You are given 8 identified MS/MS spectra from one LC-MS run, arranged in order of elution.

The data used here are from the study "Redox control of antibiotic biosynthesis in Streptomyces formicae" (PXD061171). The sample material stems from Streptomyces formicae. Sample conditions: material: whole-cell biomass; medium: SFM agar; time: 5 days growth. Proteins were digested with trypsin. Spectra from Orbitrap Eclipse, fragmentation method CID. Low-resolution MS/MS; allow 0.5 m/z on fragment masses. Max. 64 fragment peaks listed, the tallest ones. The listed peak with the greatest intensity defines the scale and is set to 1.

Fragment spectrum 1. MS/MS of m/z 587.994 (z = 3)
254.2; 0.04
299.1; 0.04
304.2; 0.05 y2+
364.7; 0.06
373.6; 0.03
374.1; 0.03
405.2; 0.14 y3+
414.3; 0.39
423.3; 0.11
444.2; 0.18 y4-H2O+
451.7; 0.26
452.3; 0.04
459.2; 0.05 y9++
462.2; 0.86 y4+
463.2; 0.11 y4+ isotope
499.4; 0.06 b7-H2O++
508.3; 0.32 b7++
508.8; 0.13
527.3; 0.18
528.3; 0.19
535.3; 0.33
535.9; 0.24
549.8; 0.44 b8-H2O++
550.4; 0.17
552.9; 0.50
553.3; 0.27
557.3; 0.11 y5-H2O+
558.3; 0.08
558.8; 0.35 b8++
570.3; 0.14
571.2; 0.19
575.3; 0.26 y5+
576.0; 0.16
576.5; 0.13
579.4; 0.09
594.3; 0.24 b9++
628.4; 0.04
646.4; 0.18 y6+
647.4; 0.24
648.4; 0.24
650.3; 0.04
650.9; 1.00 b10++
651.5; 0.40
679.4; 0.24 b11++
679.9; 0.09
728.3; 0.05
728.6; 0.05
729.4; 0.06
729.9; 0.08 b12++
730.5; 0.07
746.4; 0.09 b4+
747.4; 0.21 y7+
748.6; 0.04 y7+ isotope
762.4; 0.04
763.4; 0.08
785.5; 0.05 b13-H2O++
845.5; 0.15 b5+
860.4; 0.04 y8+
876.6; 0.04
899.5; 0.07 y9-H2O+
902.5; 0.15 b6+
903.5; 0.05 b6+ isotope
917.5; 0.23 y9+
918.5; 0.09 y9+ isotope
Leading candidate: [+304.2071]-QDPTVGITALGTER 99%
Protein match: UDP-N-acetylglucosamine--N-acetylmuramyl-(pentapeptide) pyrophosphoryl-undecaprenol N-acetylglucosamine transferase (murG, A0A291Q647); Location: 27-40

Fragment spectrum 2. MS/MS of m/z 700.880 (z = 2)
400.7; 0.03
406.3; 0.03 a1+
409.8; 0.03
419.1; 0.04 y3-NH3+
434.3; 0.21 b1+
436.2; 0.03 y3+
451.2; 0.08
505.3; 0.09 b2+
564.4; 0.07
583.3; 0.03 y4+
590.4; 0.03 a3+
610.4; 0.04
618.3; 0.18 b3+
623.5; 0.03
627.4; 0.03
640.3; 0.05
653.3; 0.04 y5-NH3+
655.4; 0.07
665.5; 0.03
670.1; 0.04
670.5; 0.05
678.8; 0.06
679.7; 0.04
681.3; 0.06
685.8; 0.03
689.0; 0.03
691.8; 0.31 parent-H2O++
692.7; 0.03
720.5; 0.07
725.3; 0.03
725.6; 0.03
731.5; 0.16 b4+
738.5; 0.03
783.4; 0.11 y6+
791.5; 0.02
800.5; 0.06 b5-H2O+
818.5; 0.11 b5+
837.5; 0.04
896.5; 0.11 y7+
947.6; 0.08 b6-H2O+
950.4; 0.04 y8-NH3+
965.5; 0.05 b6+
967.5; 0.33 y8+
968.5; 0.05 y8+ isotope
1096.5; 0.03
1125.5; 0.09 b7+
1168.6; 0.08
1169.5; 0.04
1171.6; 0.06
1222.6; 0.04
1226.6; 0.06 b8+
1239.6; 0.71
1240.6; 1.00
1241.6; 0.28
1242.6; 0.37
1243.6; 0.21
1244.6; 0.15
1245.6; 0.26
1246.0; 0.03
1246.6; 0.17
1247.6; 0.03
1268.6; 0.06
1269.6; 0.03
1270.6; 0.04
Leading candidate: [+304.2071]-EALLSFC[+57.0215]TR 99%
Protein match: Lysine N-acyltransferase MbtK (KY5_2923, A0A291Q888); Location: 168-176

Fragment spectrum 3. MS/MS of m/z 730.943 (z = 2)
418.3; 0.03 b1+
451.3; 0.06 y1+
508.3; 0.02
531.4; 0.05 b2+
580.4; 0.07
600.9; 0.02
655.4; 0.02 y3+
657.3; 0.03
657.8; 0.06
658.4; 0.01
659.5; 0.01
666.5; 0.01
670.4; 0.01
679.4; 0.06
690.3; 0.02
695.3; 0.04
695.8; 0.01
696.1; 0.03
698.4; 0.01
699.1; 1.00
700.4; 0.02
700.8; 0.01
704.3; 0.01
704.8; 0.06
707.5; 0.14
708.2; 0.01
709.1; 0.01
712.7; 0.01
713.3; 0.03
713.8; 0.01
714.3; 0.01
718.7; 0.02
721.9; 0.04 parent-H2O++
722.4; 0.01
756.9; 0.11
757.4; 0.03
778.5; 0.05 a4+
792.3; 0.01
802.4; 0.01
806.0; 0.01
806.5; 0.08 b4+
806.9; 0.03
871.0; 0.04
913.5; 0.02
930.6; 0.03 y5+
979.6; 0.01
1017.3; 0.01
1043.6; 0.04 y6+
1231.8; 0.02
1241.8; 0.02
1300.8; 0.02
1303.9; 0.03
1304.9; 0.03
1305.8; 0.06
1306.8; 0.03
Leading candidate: [+304.2071]-LIQM[+15.9949]FGK[+304.2071] 90%

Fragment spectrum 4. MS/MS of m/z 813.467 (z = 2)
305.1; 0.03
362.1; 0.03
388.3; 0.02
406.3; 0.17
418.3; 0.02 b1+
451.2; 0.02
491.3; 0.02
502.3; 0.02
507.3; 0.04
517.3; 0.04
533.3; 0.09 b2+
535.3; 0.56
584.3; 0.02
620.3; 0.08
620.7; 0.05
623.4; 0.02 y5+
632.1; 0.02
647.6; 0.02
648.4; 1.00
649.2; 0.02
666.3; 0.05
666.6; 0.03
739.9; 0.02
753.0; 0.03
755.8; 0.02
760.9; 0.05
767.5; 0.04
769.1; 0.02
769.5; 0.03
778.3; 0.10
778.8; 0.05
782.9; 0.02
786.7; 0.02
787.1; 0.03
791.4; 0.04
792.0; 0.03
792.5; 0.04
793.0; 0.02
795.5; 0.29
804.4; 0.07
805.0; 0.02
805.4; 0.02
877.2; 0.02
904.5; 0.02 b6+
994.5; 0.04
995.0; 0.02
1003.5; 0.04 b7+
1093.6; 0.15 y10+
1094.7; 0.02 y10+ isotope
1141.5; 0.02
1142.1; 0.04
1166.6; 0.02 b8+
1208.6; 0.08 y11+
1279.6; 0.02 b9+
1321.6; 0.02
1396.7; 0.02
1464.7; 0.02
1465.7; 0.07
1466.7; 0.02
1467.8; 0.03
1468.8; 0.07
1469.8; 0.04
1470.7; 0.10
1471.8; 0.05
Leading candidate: [+304.2071]-LDGTNVVYLATR 90%

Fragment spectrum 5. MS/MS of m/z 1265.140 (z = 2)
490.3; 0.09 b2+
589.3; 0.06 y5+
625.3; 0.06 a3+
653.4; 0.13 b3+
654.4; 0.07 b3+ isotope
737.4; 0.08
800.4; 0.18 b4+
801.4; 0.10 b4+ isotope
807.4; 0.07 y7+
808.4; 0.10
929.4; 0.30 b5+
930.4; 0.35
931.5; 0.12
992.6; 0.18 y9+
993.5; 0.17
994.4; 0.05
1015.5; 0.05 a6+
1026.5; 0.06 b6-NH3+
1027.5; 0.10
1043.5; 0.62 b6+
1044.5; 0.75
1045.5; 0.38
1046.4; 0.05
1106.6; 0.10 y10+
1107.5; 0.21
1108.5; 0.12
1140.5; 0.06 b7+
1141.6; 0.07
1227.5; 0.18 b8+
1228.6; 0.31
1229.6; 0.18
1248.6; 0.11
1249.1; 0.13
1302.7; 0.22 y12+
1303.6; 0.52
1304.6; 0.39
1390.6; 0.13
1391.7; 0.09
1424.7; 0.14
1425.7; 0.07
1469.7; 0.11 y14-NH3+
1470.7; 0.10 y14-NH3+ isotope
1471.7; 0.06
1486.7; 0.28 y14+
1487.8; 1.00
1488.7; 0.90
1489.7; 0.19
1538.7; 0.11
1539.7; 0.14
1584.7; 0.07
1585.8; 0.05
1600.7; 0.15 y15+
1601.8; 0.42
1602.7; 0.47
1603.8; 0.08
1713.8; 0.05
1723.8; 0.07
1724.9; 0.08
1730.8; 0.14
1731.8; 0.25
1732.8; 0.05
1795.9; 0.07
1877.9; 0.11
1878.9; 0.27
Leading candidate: [+304.2071]-GQYFENPSPVNGQAFTEIAR 99%
Protein match: Aldehyde dehydrogenase (KY5_0560, A0A291Q245); Location: 34-53

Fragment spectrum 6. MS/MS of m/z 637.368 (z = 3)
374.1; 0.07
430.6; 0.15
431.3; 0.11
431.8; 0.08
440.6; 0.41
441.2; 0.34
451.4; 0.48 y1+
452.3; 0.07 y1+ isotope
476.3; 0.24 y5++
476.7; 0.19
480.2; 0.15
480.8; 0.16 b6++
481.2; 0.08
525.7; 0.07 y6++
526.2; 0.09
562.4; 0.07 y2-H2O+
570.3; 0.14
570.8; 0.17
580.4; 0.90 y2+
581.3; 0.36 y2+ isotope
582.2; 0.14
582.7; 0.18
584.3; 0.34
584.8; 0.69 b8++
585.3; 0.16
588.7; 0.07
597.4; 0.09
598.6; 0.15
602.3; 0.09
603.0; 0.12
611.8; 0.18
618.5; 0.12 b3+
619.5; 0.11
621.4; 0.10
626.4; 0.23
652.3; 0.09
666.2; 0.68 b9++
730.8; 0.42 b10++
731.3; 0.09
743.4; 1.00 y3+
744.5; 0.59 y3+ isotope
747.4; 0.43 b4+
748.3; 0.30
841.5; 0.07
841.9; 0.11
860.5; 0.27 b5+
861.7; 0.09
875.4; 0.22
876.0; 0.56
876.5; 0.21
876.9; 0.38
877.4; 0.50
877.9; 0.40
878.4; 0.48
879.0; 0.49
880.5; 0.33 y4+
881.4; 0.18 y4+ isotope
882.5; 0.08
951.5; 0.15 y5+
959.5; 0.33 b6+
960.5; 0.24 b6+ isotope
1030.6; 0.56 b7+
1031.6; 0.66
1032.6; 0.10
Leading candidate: [+304.2071]-AIEEIVAHYEK[+304.2071] 99%
Protein match: VWFA domain-containing protein (KY5_4166c, A0A291QCI0); Location: 508-518

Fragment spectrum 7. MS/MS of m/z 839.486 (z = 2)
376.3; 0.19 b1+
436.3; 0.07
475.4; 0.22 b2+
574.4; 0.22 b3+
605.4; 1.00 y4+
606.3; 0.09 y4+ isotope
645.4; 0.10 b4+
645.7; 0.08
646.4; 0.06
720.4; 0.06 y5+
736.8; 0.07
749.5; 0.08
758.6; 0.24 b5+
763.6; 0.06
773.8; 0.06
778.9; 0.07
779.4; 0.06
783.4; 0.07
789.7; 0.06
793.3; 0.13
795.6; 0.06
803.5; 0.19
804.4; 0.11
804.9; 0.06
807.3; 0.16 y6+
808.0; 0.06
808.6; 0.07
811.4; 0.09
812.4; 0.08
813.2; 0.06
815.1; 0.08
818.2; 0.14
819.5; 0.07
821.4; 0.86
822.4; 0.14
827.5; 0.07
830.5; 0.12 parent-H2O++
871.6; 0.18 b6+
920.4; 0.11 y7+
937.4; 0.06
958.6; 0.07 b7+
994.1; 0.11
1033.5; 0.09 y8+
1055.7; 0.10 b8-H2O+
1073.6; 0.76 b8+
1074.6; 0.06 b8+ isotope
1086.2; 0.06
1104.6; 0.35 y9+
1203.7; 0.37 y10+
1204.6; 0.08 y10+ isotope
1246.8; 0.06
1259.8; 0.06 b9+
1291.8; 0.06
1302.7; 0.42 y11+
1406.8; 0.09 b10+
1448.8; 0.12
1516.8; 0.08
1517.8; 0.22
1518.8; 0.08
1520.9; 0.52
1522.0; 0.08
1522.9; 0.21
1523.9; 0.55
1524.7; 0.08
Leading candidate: [+304.2071]-AVVALLSDWFPR 99%
Protein match: Enoyl-[acyl-carrier-protein] reductase [NADH] (KY5_6749, A0A291QJR2); Location: 231-242

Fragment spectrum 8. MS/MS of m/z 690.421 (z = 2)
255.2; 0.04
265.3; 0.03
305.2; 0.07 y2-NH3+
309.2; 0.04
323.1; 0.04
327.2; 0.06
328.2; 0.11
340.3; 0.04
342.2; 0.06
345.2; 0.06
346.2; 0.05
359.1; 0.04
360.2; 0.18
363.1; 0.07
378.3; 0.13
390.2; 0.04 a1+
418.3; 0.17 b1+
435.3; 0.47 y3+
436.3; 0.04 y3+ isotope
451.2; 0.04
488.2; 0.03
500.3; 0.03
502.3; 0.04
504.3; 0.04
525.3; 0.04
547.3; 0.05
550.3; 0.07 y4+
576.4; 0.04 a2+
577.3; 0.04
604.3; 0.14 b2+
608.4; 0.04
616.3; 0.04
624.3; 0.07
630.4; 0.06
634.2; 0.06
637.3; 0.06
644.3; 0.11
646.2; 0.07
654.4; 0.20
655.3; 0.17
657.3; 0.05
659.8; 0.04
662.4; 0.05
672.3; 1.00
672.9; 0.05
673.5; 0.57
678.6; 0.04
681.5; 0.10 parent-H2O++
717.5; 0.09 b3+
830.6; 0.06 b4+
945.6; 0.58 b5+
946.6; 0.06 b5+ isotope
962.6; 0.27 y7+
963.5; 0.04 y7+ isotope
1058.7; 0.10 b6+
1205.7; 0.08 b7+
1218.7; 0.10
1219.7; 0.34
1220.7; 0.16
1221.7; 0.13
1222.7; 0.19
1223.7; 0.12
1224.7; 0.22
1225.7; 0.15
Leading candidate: [+304.2071]-LWLIDLFR 99%
Protein match: Putative penicillin acylase (KY5_1558c, A0A291Q500); Location: 166-173